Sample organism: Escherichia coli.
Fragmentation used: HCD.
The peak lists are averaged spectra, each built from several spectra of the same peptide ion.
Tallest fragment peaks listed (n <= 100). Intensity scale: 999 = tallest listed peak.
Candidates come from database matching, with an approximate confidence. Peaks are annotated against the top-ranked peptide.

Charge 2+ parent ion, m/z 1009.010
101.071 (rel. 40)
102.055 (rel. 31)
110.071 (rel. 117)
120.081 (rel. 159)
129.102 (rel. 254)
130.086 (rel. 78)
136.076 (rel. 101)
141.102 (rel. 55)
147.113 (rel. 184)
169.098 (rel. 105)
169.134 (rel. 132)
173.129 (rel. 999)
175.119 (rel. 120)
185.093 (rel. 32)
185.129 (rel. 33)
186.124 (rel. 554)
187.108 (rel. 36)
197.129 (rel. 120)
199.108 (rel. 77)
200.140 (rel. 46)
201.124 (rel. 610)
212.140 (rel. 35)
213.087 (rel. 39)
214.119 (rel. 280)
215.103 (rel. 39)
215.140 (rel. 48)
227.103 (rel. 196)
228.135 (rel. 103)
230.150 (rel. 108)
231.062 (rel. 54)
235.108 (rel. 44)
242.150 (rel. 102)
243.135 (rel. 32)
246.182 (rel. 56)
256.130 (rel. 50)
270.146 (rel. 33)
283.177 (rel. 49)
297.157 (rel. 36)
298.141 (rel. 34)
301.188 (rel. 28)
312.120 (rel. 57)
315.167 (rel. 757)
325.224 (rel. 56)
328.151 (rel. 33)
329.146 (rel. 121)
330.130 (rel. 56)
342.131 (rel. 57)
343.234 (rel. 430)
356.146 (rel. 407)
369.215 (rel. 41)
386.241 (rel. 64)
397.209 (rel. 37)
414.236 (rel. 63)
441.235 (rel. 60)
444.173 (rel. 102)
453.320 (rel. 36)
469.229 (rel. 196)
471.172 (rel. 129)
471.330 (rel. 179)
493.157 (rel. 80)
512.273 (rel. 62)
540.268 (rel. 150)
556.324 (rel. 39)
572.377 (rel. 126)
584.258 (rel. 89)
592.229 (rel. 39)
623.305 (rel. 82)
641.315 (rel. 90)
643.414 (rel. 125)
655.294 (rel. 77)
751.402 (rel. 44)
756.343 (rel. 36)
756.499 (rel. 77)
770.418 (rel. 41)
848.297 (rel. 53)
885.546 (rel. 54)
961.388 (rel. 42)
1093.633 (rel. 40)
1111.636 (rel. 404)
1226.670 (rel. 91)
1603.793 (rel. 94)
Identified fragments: immonium E = 102.055; immonium F = 120.081; y1-H2O = 129.102; y1-NH3 = 130.086; y1 = 147.113; int PV-CO = 169.134; a2 = 173.129; int DP-CO = 185.093; int LA = 185.129; int NV-CO = 186.124; int VD-CO = 187.108; int PV = 197.129; int PE-CO = 199.108; int IN-CO = 200.140; b2 = 201.124; int TK-H2O = 212.140; int DP = 213.087; int NV = 214.119; int VD = 215.103; int EL-CO = 215.140; int PE = 227.103; int IN = 228.135; int TK = 230.150; int DD = 231.062; int EL = 243.135; y2 = 246.182; int ATK-H2O = 283.177; b3-H2O = 297.157; b3-NH3 = 298.141; int ATK = 301.188; b3 = 315.167; y3-H2O = 325.224; int NVD = 329.146; int VDD = 330.130; int DPE = 342.131; y3 = 343.234; int PEE = 356.146; a4 = 386.241; b4-NH3 = 397.209; b4 = 414.236; int NVDD = 444.173; y4-H2O = 453.320; int PEEL = 469.229; int DPEE = 471.172; y4 = 471.330; int DDFD = 493.157; int PEELA = 540.268; y10²⁺ = 556.324; y5 = 572.377; int PEELAT = 641.315; y6 = 643.414; y7 = 756.499; y8 = 885.546; y10-H2O = 1093.633; y10 = 1111.636; y11 = 1226.670; y14 = 1603.793
Ranking:
* SINVDDFDPEELATKPVK - 0.99
Elemental formula: C89H141N21O32
Theoretical neutral mass: 2016.0052 Da
Bonds covered: 13 of 17
From protein: Acyl-coenzyme A dehydrogenase (fadE, Q47146)
Position in protein: 786-803
Organism: Escherichia coli